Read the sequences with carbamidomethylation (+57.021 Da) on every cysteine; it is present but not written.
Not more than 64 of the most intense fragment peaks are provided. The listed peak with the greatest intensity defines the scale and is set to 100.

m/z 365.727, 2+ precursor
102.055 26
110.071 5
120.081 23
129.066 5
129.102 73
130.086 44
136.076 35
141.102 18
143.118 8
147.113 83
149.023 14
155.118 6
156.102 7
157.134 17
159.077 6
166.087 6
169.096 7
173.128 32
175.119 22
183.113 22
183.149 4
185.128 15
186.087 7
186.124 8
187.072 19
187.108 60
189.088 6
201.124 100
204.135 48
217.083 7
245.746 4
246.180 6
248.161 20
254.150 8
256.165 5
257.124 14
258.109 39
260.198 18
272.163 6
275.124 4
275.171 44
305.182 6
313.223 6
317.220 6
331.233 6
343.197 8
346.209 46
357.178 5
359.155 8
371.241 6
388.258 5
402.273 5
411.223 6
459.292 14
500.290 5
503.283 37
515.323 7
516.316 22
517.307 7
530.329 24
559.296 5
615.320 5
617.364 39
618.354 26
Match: LSAIAAGK (confidence 0.99)
Mods: none | Elemental formula: C32H59N9O10 | Protein: DNA topoisomerase 3 (topB, A0A9Q3LIM4)
Annotated peaks:
102.055 26 ?
110.071 5 ?
120.081 23 ?
129.066 5 internal-AG
129.102 73 y1-H2O
130.086 44 y1-NH3
136.076 35 ?
141.102 18 ?
143.118 8 ?
147.113 83 y1
149.023 14 ?
155.118 6 ?
156.102 7 ?
157.134 17 internal-AI-CO
159.077 6 internal-SA
166.087 6 ?
169.096 7 ?
173.128 32 a2
175.119 22 ?
183.113 22 b2-H2O
183.149 4 ?
185.128 15 internal-AI
186.087 7 ?
186.124 8 y2-H2O
187.072 19 ?
187.108 60 y2-NH3
189.088 6 ?
201.124 100 b2
204.135 48 y2
217.083 7 ?
245.746 4 ?
246.180 6 ?
248.161 20 ?
254.150 8 b3-H2O
256.165 5 internal-AIA
257.124 14 ?
258.109 39 ?
260.198 18 ?
272.163 6 b3
275.124 4 ?
275.171 44 y3
305.182 6 ?
313.223 6 ?
317.220 6 ?
331.233 6 ?
343.197 8 internal-SAIA
346.209 46 y4
357.178 5 ?
359.155 8 ?
371.241 6 ?
388.258 5 ?
402.273 5 ?
411.223 6 ?
459.292 14 y5
500.290 5 ?
503.283 37 ?
515.323 7 ?
516.316 22 ?
517.307 7 ?
530.329 24 y6
559.296 5 ?
615.320 5 ?
617.364 39 y7
618.354 26 ?

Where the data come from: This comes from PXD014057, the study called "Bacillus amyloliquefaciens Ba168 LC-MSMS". The origin of the sample is Bacillus amyloliquefaciens. Shotgun proteomic profiling of the secreted proteins of the biocontrol strain Bacillus amyloliquefaciens Ba168 to identify antimicrobial proteins active against apple blue mold (Penicillium expansum). A single culture supernatant protein sample was analysed; no comparative groups. The proteins were cleaved with trypsin. Measured on Q Exactive.